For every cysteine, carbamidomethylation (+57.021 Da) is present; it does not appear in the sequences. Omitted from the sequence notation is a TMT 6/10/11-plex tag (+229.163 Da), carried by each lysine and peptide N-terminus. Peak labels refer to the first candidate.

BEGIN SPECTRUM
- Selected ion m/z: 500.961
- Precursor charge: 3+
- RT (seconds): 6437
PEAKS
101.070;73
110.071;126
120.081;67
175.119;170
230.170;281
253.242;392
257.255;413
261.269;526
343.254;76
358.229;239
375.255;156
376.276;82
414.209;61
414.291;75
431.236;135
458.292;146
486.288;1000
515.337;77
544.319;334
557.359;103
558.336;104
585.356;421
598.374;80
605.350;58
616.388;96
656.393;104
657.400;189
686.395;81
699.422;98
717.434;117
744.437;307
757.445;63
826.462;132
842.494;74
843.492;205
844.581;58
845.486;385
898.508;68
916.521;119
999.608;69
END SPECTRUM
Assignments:
m/z 486.288: b3
m/z 585.356: b4
m/z 845.486: y7
m/z 544.319: y4
m/z 744.437: y6
m/z 230.170: cleaved tag
m/z 358.229: b2
m/z 657.400: y5
m/z 175.119: y1
m/z 458.292: a3
m/z 431.236: y3
m/z 826.462: b7-H2O
m/z 916.521: y8
m/z 656.393: b5
m/z 557.359: a4
m/z 101.070: immonium Q
m/z 898.508: y8-H2O
m/z 757.445: b6
m/z 414.209: y3-NH3
Match: GAQVATSLLQQR
Match confidence: 99%
Monoisotopic mass: 1499.8623 Da
Share of listed intensity explained: 59%
Backbone bonds with an ion: 9 of 11
Protein match: V-type H+-transporting ATPase subunit H (MGAL_10B022895, A0A8B6BNK0)
Taxon: Mytilus galloprovincialis
Measured neutral mass: 1499.861 Da
Order not shown by the fragments: G1-A2
Further peaks fit a co-eluting peptide: IATTTVQIGVNR, 3+, precursor 501.30. Ions: b2 414.291, b3 515.337, y5 558.336, b4 616.388, y6 686.395, b5 717.434

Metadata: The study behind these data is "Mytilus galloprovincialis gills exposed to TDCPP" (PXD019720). The analysed material came from Mytilus galloprovincialis. Sample conditions: run type: fraction series; material: gills; mixed conditions: control, solvent control (acetone) and TDCPP 10 µg/L at 7 and 28 days; extract: high pH reversed-phase peptide fraction; fraction: fraction 7. Cleaved with trypsin. The instrument was LTQ Orbitrap Elite.